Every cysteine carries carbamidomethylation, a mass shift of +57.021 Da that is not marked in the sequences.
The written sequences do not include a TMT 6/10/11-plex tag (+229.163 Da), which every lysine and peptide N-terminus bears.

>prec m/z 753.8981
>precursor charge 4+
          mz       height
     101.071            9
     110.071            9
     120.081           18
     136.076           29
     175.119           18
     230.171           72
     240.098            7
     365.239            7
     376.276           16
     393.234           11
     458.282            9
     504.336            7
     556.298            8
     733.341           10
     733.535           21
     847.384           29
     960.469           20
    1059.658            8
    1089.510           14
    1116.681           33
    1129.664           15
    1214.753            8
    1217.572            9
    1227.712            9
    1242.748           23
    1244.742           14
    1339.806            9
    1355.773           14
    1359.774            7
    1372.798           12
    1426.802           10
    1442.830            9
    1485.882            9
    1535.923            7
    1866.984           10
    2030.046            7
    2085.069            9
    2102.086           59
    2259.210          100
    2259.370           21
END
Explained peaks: 376.276 y1 +K, 733.535 y2 +K, 1059.658 y6, 1116.681 y7 +G, 1244.742 y8 +Q, 1372.798 y9 +Q, 1485.882 y10 +I, 458.282 b2 +ID, 733.341 b4 +CD, 847.384 b5 +N, 960.469 b6 +L, 1089.510 b7 +E, 1217.572 b8 +Q, 1227.712 y8-NH3, 1355.773 y9-NH3, 101.071 imm. Q, 120.081 imm. F, 136.076 imm. Y, 230.171 whole tag
ID: IDCDNLEQYFIQQGGGPDKK [99%]
Formula: C124[13C]12H213N30[15N]3O41S | Explained intensity: 49% | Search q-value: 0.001 | Protein: ATP-dependent RNA helicase DDX1 (DDX1, Q92499) | Location: 517-536 | Taxon: Homo sapiens | Measured neutral mass: 3011.563 Da

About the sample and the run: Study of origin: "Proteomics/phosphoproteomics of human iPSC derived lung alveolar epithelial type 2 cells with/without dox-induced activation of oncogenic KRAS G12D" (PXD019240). The material is from Homo sapiens. Conditions of this sample: strain: iPSC line with NKX2-1 GFP and SFTPC tdTomato reporters; material: iPSC-derived alveolar epithelial type 2 cells; genotype: doxycycline-inducible KRAS G12D in AAVS1; extract: whole proteome; tmt mix: doxycycline vs vehicle. Digestion protease: trypsin. Instrument for these spectra: Q Exactive HF-X. The peak lists were processed by MaxQuant, which moves fragments of known charge to their 1+ m/z.